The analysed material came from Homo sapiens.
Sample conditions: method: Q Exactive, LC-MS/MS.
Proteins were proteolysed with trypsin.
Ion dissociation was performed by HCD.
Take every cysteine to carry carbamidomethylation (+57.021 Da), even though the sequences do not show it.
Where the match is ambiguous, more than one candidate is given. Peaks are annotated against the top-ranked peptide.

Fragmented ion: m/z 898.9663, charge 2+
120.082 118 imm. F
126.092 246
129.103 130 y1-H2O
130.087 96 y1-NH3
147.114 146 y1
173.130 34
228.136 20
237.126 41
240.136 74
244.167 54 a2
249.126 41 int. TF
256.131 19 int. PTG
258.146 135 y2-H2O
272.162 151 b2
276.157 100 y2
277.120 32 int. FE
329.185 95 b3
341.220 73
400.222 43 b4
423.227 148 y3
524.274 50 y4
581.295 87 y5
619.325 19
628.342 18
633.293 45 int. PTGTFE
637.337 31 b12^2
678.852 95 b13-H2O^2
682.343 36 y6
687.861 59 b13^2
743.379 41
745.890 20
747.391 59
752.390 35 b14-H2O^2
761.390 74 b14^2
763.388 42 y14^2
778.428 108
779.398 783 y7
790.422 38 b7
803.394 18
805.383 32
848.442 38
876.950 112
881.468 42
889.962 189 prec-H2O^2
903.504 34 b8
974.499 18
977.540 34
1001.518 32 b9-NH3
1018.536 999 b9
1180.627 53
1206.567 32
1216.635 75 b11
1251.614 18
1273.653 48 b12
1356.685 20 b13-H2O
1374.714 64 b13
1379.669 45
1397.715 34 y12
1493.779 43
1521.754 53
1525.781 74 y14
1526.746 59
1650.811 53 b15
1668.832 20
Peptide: (ac)-TKGAFSRLDPTGTFEK
Probability correct: 95%
Molecular formula: C80H125N21O26
Mass error: +4.2 ppm
Protein match: 2,4-dienoyl-CoA reductase [(3E)-enoyl-CoA-producing], mitochondrial (DECR1, Q16698)
Organism: Homo sapiens
Stretches of unproven order: T1-K2, F5-R7